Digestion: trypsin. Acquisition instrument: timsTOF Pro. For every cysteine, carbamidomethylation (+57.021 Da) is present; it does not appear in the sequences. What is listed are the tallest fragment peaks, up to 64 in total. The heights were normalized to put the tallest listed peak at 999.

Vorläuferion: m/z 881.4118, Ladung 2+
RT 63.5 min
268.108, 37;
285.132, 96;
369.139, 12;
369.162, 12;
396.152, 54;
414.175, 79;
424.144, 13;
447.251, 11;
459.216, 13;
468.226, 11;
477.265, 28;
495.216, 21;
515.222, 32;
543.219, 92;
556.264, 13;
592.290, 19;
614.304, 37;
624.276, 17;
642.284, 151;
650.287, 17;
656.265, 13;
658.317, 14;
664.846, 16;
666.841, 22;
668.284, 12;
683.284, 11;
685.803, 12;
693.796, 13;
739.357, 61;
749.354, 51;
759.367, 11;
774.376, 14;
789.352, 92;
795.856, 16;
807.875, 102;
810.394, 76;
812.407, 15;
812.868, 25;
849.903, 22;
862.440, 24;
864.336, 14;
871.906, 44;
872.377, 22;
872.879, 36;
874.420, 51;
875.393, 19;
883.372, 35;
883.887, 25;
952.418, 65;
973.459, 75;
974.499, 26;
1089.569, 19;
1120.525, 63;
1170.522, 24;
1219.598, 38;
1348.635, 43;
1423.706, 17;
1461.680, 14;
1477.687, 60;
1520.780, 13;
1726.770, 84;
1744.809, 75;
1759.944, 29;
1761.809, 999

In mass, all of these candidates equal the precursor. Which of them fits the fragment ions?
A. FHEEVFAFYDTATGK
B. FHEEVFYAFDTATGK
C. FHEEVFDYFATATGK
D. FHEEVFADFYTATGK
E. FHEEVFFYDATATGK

Option B, FHEEVFYAFDTATGK.

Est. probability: 99%
Labelled peaks:
b2: 285.132
internal-HEE: 396.152
b3: 414.175
y5: 477.265
internal-HEEV: 495.216
a4: 515.222
b4: 543.219
y6: 592.290
b5-18: 624.276
b5: 642.284
b11^2+: 693.796
y7: 739.357
b6: 789.352
y14^2+: 807.875
y8: 810.394
p-17^2+: 872.879
b7: 952.418
y9: 973.459
y10: 1120.525
b9: 1170.522
y11: 1219.598
y12: 1348.635
y13: 1477.687
p: 1761.809